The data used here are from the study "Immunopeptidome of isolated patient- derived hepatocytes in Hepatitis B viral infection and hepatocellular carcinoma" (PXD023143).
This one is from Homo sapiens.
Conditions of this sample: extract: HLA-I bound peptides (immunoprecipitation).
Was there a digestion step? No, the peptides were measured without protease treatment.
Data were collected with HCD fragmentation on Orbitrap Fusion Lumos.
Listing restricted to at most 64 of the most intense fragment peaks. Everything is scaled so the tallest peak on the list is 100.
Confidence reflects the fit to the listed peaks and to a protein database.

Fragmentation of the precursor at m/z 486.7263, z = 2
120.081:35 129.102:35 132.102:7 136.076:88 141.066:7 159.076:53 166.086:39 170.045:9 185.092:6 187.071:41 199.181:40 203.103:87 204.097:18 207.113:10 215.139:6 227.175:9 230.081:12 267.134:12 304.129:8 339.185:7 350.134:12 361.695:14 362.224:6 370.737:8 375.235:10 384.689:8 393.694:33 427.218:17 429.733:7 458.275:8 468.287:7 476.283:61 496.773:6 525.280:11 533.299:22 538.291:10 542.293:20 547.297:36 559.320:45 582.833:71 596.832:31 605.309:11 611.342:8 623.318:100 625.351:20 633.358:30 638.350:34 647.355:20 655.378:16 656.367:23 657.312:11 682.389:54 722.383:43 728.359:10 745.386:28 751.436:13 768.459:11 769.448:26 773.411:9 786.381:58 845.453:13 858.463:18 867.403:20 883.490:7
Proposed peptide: DAYM[Oxidation]TRSL
Reliability: 0.99
Chemical formula: C40H65N11O15S | Calculated mass: 971.4382 Da | Mass error: -0.2 ppm | Bond coverage: 5 of 7 | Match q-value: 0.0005 | Species: Homo sapiens
Marked peaks: 132.102 -> y1 | 136.076 -> imm Y | 159.076 -> a2 | 187.071 -> b2 | 350.134 -> b3 | 361.695 -> y6-CH4SO(2+) | 375.235 -> y3 | 384.689 -> y6-H2O(2+) | 393.694 -> y6(2+) | 458.275 -> y4-H2O | 476.283 -> y4 | 559.320 -> y5-CH4SO | 605.309 -> y5-H2O | 623.318 -> y5 | 722.383 -> y6-CH4SO | 786.381 -> y6